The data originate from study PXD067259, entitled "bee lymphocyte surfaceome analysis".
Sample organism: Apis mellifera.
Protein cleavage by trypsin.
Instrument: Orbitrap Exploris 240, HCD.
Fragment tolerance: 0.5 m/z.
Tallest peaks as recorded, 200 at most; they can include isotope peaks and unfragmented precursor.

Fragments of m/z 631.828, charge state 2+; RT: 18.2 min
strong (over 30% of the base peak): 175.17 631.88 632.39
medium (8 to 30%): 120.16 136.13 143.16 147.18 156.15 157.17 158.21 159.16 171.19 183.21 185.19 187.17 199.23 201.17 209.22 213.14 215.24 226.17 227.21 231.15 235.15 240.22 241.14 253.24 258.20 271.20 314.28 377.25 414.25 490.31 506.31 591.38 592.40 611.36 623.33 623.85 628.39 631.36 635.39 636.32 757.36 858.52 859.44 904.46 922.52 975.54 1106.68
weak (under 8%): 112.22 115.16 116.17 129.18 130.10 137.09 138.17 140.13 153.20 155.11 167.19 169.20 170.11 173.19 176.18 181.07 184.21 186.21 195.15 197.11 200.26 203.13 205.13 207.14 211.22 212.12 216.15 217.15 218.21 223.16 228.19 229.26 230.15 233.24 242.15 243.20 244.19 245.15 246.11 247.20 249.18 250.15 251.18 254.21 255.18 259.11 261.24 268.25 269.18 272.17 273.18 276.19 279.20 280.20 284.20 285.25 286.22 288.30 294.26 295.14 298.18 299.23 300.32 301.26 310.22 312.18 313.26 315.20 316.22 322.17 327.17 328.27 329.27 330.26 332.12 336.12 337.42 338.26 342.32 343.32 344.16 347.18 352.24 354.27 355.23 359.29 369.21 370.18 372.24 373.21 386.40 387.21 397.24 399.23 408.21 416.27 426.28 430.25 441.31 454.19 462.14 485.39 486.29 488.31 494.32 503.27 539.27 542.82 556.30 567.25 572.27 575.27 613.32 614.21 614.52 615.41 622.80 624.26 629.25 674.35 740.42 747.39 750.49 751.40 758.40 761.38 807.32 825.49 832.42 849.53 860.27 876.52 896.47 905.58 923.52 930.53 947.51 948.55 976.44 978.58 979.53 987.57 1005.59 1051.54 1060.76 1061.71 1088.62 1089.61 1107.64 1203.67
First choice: RQEVDEFALR, confident
Molecular formula: C54H87N17O18
Calculated mass: 1261.6415 Da
Intensity explained: 22%
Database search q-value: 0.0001
Protein match: 3-ketoacyl-CoA thiolase, mitochondrial (408291, A0A7M7R2I6)
Neutral mass: 1261.641 Da
Peak identities: 120.16 Imm-F | 129.18 a1 | 157.17 y1-H2O | 175.17 y1 | 268.25 b2-NH3 | 271.20 y2-NH3 | 285.25 b2 | 288.30 y2 | 359.29 y3 | 397.24 b3-NH3 | 414.25 b3 | 506.31 y4 | 611.36 b5-NH3 | 628.39 b5 | 629.25 b5 isotope | 635.39 y5 | 636.32 y5 isotope | 750.49 y6 | 751.40 y6 isotope | 757.36 b6 | 758.40 b6 isotope | 832.42 y7-NH3 | 849.53 y7 | 904.46 b7 | 905.58 b7 isotope | 975.54 b8 | 976.44 b8 isotope | 978.58 y8 | 979.53 y8 isotope | 1088.62 b9 | 1106.68 y9 | 1107.64 y9 isotope